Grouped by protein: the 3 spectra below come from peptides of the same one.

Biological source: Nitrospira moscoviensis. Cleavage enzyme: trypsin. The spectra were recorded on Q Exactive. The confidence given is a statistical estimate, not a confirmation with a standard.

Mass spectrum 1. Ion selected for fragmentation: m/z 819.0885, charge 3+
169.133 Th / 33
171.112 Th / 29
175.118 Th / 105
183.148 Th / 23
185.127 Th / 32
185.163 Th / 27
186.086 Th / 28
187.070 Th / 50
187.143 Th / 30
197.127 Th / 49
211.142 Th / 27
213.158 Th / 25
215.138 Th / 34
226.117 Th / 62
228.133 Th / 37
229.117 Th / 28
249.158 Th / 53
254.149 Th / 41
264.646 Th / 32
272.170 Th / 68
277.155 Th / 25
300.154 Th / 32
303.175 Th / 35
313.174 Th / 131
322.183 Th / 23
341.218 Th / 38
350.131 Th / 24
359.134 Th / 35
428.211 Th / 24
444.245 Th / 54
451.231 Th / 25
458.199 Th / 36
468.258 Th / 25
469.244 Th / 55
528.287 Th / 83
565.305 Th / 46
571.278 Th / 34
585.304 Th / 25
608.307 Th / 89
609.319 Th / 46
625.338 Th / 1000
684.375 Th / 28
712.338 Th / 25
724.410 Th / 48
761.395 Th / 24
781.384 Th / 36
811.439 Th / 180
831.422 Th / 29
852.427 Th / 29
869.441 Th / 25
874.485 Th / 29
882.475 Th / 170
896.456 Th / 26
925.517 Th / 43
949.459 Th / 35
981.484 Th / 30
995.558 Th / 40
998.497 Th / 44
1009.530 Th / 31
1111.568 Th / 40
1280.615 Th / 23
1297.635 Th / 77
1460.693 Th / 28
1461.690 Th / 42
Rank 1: VGWDILNAELGEYIASVPPQQR
Reliability: 99%
Peak assignments:
169.13 → int VP-CO
171.11 → int LG
175.12 → y1
185.13 → int IA
186.09 → int NA
187.07 → int GE
197.13 → int VP
226.12 → int PQ
228.13 → int LN
229.12 → int DI
249.16 → int YI-CO
264.65 → y4++
277.16 → int YI
300.15 → int ELG
303.18 → y2
313.17 → y5++
341.22 → int ILN
350.13 → int GEY
359.13 → int GWD
428.21 → int LNAE
451.23 → int PPQQ
458.20 → b4
528.29 → y4
571.28 → b5
608.31 → y5-NH3
625.34 → y5
684.38 → b6
724.41 → y6
781.38 → b7-NH3
811.44 → y7
852.43 → b8-NH3
869.44 → b8
882.48 → y8
995.56 → y9
998.50 → b9
1111.57 → b10
1280.62 → b12-NH3
1297.64 → b12
1460.69 → b13
1461.69 → b13 isotope

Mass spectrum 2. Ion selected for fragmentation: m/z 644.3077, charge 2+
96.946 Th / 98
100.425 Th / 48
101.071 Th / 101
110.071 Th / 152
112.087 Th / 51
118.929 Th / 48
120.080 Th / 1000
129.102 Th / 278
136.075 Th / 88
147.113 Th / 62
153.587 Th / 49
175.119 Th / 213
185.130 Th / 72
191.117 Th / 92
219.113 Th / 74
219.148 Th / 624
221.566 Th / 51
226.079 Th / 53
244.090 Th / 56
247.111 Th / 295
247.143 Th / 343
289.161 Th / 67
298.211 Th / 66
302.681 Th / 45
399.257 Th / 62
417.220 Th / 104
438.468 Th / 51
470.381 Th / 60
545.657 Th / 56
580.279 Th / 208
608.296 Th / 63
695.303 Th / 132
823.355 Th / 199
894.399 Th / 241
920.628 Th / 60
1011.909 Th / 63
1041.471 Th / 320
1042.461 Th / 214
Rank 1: FVFAQDYQGGR
Reliability: 99%
Peak assignments:
101.07 → imm. Q
112.09 → imm. R-NH3
120.08 → imm. F
136.08 → imm. Y
175.12 → y1
191.12 → int FA-CO
219.11 → int FA
219.15 → a2
244.09 → int QD
247.14 → b2
289.16 → y3
417.22 → y4
580.28 → y5
695.30 → y6
823.36 → y7
894.40 → y8
1041.47 → y9

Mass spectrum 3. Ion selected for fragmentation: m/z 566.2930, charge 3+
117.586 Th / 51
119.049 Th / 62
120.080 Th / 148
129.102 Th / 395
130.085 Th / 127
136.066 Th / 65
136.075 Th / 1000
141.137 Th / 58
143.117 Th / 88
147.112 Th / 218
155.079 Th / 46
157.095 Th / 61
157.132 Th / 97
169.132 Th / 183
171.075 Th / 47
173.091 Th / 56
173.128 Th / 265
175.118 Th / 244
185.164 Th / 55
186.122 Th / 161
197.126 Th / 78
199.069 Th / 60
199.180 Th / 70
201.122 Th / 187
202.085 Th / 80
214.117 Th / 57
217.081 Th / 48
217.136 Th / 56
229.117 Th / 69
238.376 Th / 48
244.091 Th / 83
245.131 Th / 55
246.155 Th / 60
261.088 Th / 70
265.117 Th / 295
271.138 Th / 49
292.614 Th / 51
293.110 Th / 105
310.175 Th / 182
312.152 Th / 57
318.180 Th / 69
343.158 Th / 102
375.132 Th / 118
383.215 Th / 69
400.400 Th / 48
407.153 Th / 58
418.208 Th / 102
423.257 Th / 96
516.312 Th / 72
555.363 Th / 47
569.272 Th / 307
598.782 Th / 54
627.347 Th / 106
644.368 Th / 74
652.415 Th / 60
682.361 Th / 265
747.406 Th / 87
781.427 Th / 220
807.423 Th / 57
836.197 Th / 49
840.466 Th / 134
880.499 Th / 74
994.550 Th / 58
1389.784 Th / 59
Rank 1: ESILMENVVIGEHAR
Reliability: 99%
Peak assignments:
175.12 → y1
199.07 → b2-H2O
217.08 → b2
246.16 → y2
312.15 → b3-H2O
383.22 → y3
569.27 → y5
682.36 → y6
781.43 → y7
880.50 → y8
994.55 → y9

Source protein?
Glucose-1-phosphate adenylyltransferase (glgC1, A0A0K2GD78).

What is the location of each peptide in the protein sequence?
VGWDILNAELGEYIASVPPQQR (70-91), FVFAQDYQGGR (296-306), ESILMENVVIGEHAR (345-359).

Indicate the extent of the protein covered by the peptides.
Coverage by residue: 48 of 412 (12%).